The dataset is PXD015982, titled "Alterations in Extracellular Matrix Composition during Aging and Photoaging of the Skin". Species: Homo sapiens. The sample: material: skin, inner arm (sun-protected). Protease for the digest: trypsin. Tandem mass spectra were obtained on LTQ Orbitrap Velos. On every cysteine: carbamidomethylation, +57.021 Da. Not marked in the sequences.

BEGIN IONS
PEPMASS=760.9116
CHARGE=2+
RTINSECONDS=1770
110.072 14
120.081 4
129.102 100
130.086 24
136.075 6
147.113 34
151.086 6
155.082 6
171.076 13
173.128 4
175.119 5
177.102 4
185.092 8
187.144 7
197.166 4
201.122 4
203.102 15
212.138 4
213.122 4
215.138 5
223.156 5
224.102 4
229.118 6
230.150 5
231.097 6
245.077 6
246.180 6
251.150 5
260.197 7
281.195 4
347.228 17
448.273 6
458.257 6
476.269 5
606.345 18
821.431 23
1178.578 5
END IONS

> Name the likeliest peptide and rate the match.
KTLDELSQGTTTVK
Chance of being right: 0.99

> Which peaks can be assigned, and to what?
147.113 is y(1), 246.180 is y(2), 347.228 is y(3), 448.273 is y(4), 606.345 is y(6), 821.431 is y(8), 1178.578 is y(11), 230.150 is b(2), 458.257 is b(4), 129.102 is y(1)-H2O, 130.086 is y(1)-NH3, 212.138 is b(2)-H2O, 213.122 is b(2)-NH3

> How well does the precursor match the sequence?
-0.5 ppm, based on a calculated m/z of 760.9120.

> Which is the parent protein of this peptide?
Epiplakin (EPPK1, P58107), residues 1542 to 1555.

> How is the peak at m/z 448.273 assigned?
At m/z 448.273: y(4), corresponding to the last 4 residues (TTVK), charge 1+.